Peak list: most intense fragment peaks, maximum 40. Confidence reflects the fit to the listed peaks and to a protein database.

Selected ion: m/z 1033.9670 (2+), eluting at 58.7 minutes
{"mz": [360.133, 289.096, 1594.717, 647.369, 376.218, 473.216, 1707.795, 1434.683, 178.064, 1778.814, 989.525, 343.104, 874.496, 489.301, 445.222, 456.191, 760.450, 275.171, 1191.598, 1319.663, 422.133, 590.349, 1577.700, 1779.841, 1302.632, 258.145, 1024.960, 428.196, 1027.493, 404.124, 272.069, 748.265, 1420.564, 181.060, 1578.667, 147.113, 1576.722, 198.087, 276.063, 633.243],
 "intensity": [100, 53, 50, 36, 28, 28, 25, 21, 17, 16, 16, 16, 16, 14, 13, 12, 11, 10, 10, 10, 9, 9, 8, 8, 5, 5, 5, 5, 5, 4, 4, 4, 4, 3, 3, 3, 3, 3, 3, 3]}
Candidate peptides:
1. C(+57.02)QAIC(+57.02)DQW(+15.99)DNLGTLTQK, 90%
Modifications: carbamidomethylation on C1, carbamidomethylation on C5 and oxidation on W8
Molecular formula: C85H135N25O31S2
Calculated monoisotopic mass: 2065.9197 Da
Error: -0.1 ppm
Backbone bonds with an ion: 15 of 16
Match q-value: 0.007
Precursor neutral mass: 2065.919 Da
Order not shown by the fragments: C1-Q2
Peaks accounted for:
- 147.113: y1
- 258.145: y2-NH3
- 272.069: b2-NH3
- 275.171: y2
- 276.063: internal C(+57.02)D
- 289.096: b2
- 343.104: b3-NH3
- 360.133: b3
- 376.218: y3
- 404.124: internal C(+57.02)DQ
- 445.222: a4
- 456.191: b4-NH3
- 473.216: b4
- 489.301: y4
- 590.349: y5
- 633.243: b5
- 647.369: y6
- 748.265: b6
- 760.450: y7
- 874.496: y8
- 989.525: y9
- 1024.960: precursor-H2O 2+
- 1191.598: y10
- 1302.632: y11-NH3
- 1319.663: y11
- 1420.564: b11
- 1434.683: y12
- 1577.700: y13-NH3
- 1594.717: y13
- 1707.795: y14

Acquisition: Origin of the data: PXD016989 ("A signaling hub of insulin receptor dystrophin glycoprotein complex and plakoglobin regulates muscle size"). Species: Mus musculus. Sample conditions: extract: anion exchange (Resource Q) protein complex fraction, SDS-PAGE lane in-gel digest. Digestion protease: trypsin. Fragmentation was carried out by HCD, with Q Exactive as the instrument.